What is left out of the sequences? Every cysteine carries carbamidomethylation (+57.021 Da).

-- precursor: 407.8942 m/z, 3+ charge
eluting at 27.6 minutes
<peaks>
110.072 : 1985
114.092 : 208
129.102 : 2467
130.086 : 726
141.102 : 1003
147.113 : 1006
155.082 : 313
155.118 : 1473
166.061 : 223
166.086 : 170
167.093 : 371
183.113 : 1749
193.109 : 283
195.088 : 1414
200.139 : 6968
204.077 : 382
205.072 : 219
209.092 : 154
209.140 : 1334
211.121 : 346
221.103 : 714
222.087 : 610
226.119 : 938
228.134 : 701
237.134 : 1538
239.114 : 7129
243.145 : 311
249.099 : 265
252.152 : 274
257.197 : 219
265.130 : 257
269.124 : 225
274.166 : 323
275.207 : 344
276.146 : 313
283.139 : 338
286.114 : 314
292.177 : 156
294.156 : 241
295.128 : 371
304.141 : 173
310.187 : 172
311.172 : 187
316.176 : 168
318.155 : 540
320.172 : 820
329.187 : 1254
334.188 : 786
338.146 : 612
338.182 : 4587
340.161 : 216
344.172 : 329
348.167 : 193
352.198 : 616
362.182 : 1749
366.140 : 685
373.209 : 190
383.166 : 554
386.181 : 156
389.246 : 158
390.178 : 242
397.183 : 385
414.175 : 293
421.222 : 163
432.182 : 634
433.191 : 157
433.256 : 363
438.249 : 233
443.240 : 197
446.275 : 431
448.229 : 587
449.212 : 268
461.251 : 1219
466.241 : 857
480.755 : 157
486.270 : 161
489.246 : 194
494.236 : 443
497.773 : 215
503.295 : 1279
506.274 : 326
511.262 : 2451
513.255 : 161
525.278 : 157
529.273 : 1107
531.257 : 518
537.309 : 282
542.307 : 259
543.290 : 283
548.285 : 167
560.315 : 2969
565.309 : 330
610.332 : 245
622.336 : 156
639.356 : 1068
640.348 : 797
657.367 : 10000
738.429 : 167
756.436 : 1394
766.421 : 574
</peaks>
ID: NITHVPGGGNKK (confidence 99%)
Calculated mass: 1220.6626 Da
Precursor mass error: -1.5 ppm
Assignments: 147.113: y1, 275.207: y2, 446.275: y4, 503.295: y5, 252.152: y5(2+), 560.315: y6, 657.367: y7, 756.436: y8, 497.773: y10(2+), 228.134: b2, 466.241: b4, 565.309: b5, 129.102: y1-H2O, 130.086: y1-NH3, 257.197: y2-H2O, 486.270: y5-NH3, 543.290: y6-NH3, 640.348: y7-NH3, 311.172: b3-H2O, 448.229: b4-H2O, 449.212: b4-NH3, 548.285: b5-NH3, 200.139: a2, 438.249: a4, 155.082: internal-PG, 209.140: internal-HV-CO, 211.121: internal-TH-CO, 221.103: internal-TH-H2O, 237.134: internal-HV, 239.114: internal-TH, 243.145: internal-NK, 269.124: internal-PGGG, 286.114: internal-GGGN, 320.172: internal-THV-H2O, 334.188: internal-HVP, 338.182: internal-THV, 352.198: internal-ITH, 383.166: internal-PGGGN, 511.262: internal-PGGGNK, 110.072: imm H

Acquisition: organism=Homo sapiens. Fragmented by HCD.